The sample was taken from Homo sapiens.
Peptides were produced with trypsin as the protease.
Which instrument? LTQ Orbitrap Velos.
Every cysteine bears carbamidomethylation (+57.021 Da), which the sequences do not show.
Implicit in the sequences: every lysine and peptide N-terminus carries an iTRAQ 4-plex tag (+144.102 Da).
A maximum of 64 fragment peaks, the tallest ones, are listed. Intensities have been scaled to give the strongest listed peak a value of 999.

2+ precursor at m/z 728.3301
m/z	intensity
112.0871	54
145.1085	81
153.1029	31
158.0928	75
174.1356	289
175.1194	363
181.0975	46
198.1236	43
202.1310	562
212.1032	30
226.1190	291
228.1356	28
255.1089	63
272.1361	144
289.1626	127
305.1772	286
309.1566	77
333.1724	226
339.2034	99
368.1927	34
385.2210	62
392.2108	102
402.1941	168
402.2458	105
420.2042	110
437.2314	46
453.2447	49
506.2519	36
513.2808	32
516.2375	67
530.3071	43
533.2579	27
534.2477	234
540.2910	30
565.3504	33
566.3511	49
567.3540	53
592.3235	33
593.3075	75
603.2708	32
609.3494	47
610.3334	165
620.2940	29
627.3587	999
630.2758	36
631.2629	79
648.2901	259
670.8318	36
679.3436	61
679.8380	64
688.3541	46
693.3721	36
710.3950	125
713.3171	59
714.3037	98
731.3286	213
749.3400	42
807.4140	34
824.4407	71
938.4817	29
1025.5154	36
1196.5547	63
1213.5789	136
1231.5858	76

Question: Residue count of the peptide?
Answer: It contains 11 residues.

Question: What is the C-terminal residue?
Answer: It is arginine (R).

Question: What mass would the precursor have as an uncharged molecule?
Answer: 1454.646 Da, calculated as (m/z − 1.00728) × 2.

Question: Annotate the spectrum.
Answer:
* 627.3587 = y5
* 202.1310 = b1
* 175.1194 = y1
* 226.1190 = internal PQ
* 174.1356 = a1
* 305.1772 = a2
* 648.2901 = b5
* 534.2477 = b4
* 333.1724 = b2
* 731.3286 = b6-98
* 402.1941 = b3-18
* 610.3334 = y5-17
* 272.1361 = y2-17
* 289.1626 = y2
* 710.3950 = y6-98
* 420.2042 = b3
* 402.2458 = y3
* 392.2108 = a3
* 339.2034 = internal PQL
* 145.1085 = cleaved tag
* 631.2629 = b5-17
* 158.0928 = y1-17
* 824.4407 = y7-98
* 516.2375 = b4-18
* 679.8380 = precursor-98^2 M+1
* 385.2210 = y3-17
* 679.3436 = precursor-98^2
* 112.0871 = R-17 immonium
* 453.2447 = internal PQLN
* 198.1236 = internal PQ-28
* 530.3071 = y4
* 630.2758 = b5-18
* 506.2519 = a4
* 1025.5154 = y9-98
* 513.2808 = y4-17
* 620.2940 = a5
* 938.4817 = y8-98
* 228.1356 = internal LN

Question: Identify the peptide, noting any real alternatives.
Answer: GMSNNT(ph)PQLNR, 99%